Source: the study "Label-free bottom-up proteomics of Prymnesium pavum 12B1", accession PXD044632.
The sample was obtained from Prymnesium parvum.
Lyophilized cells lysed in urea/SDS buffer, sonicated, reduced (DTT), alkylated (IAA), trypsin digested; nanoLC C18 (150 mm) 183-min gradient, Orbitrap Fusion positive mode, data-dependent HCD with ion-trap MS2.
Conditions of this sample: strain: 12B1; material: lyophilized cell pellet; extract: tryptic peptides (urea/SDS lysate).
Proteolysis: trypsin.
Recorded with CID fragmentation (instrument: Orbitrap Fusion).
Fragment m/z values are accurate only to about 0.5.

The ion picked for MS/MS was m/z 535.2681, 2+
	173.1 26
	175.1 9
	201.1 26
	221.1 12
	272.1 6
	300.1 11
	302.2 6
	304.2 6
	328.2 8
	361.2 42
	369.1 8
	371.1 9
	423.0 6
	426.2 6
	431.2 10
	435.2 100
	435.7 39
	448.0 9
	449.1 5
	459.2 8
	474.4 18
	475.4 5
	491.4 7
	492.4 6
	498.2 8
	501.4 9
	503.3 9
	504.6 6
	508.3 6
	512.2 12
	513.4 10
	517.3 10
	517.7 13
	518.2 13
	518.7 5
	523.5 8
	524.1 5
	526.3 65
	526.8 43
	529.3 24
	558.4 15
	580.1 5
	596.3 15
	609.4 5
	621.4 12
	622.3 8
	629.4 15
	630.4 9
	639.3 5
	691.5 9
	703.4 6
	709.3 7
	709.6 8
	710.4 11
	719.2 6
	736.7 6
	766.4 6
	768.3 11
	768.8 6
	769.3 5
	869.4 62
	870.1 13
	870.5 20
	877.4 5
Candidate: SITM(ox)FLGER
Probability: 99%
Share of listed intensity explained: 49%
Cleavages seen: 7 of 8
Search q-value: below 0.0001
Species: Prymnesium parvum
Stretches of unproven order: S1-I2
Ions assigned: y7++ at 435.2; precursor-H2O++ at 526.3; y7 at 869.4; y3 at 361.2; b2 at 201.1; a2 at 173.1; y4 at 474.4; b5 at 596.3; y5 at 621.4; y6 at 768.3; b4-H2O at 431.2; y1 at 175.1; b6-H2O at 691.5; b6 at 709.3; b7 at 766.4; b3 at 302.2; y2 at 304.2; y4 iso1 at 475.4; b8-H2O at 877.4